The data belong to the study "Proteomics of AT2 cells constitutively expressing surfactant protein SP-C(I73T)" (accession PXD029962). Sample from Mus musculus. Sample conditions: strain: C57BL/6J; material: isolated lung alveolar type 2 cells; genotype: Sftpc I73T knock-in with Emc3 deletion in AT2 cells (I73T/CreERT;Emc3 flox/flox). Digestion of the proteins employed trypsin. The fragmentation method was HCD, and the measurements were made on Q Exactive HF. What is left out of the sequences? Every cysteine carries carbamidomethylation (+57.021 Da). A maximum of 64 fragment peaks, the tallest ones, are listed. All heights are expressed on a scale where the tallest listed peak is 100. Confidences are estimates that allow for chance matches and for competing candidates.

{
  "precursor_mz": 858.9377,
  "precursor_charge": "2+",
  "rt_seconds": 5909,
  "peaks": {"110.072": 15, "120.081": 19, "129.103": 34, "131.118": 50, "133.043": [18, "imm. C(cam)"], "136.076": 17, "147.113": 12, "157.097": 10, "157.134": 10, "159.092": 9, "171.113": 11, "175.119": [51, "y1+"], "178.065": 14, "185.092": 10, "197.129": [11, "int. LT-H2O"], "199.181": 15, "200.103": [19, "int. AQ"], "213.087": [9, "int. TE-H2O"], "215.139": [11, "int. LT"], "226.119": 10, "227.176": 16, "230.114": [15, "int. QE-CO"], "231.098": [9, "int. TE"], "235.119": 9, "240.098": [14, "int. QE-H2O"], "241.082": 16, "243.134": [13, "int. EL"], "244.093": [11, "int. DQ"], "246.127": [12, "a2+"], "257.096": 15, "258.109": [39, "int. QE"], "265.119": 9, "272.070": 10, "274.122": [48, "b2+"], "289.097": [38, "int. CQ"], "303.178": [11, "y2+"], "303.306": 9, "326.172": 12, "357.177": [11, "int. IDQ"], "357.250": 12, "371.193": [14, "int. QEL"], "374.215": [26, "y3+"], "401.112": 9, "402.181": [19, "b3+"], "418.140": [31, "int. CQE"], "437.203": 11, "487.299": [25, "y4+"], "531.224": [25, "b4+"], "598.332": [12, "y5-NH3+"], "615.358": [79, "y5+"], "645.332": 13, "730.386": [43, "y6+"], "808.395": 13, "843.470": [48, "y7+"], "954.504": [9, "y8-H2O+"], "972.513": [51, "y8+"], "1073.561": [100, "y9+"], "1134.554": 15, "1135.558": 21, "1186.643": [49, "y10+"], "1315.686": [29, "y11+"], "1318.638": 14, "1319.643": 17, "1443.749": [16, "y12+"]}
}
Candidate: LCQELTEIDQLAQR
Confidence in the match: very strong
PTMs: only the fixed ones; Formula: C71H121N21O26S; Calculated monoisotopic mass: 1715.8512 Da; Mass error: +5.6 ppm; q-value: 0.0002; Neutral mass: 1715.861 Da; Residues the ladder does not order: L1-C2